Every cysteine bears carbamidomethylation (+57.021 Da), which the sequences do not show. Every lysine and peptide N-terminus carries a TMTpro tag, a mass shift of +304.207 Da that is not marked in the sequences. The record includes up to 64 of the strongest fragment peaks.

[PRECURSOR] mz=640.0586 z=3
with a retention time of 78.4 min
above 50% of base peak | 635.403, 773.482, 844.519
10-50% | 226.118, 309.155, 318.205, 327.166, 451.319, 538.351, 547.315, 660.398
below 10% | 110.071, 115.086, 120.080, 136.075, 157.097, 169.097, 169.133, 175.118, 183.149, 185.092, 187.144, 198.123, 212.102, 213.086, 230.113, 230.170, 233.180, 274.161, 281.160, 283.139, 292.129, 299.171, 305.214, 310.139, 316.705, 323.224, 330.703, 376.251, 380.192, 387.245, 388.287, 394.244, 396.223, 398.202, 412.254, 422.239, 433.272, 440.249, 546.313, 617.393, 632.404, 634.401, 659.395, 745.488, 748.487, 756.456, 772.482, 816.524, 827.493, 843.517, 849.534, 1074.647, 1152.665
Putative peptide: QNLLAPQTLPSK
Confidence: 99%
Chemical formula: C74[13C]14H150N18[15N]4O24; Bonds covered: 10 of 11; Protein: Isoform 2 of Osteopontin (SPP1, P10451-5); Protein's organism: Homo sapiens; Measured neutral mass: 1917.154 Da; Order not shown by the fragments: P6-Q7
Ions assigned:
y1: 451.319
y2: 538.351
y3: 635.403
y3(2+): 318.205
y4: 748.487
y5: 849.534
y7: 1074.647
b1: 433.272
b2: 547.315
b3: 660.398
b4: 773.482
b5: 844.519
y3-H2O: 617.393
b4-NH3: 756.456
b5-NH3: 827.493
b8-H2O: 1152.665
a3: 632.404
a4: 745.488
a5: 816.524
int PS-CO: 157.097
int AP: 169.097
int PS: 185.092
int PQ-CO: 198.123
int QT-H2O: 212.102
int PQ: 226.118
int QT: 230.113
int PQT-H2O: 309.155
int PQT: 327.166
int APQT: 398.202
int NLLA: 412.254
int PQTL: 440.249
cleaved tag: 305.214

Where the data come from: Sampled organism(s): Homo sapiens. Proteins were subjected to digestion with trypsin. For these measurements the instrument was Orbitrap Exploris 480 and fragmentation was done by HCD.